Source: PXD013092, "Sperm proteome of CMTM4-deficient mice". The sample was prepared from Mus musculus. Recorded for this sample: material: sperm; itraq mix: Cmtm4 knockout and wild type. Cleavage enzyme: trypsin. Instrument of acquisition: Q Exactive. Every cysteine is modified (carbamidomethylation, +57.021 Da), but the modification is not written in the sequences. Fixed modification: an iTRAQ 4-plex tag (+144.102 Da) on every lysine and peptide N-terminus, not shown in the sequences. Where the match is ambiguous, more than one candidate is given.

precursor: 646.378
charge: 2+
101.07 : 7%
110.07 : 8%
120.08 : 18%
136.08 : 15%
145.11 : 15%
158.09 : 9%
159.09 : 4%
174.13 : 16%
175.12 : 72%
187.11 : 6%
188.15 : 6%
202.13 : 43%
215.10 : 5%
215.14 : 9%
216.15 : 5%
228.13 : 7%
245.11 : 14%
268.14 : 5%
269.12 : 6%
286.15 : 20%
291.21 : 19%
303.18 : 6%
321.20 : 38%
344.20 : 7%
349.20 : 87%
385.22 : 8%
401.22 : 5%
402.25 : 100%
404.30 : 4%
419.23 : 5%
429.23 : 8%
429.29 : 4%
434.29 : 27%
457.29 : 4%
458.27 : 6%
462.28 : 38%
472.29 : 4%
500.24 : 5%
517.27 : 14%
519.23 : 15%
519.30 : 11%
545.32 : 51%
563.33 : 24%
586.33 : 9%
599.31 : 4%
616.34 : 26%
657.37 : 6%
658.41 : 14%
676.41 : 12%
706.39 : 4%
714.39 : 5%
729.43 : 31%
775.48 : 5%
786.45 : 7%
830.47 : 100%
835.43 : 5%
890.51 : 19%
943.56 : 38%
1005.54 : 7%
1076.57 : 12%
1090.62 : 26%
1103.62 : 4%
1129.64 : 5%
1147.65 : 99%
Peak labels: 402.25 -> y3, 830.47 -> y7, 349.20 -> b2, 175.12 -> y1, 545.32 -> b4-H2O, 202.13 -> b1, 321.20 -> a2, 462.28 -> b3, 943.56 -> y8, 729.43 -> y6, 434.29 -> a3, 616.34 -> y5, 1090.62 -> y9, 563.33 -> b4, 286.15 -> y2-NH3, 890.51 -> b7, 120.08 -> Imm-F, 174.13 -> a1, 145.11 -> tag ion, 517.27 -> y4, 658.41 -> b5-H2O, 676.41 -> b5, 215.14 -> IT internal, 158.09 -> y1-NH3, 429.23 -> TIVD internal, 385.22 -> y3-NH3, 228.13 -> VQ internal, 101.07 -> Imm-Q, 303.18 -> y2, 187.11 -> VD-CO internal, 500.24 -> y4-NH3, 775.48 -> b6, 215.10 -> VD internal, 599.31 -> y5-NH3
Proposed sequence: GFITIVDVQR
Estimated confidence: 0.99
Bonds covered: 9 of 9 | Protein match: Glycerol-3-phosphate dehydrogenase, mitochondrial (Gpd2, Q64521) | Protein positions: 641-650 | Taxon: Mus musculus | Measured neutral mass: 1290.741 Da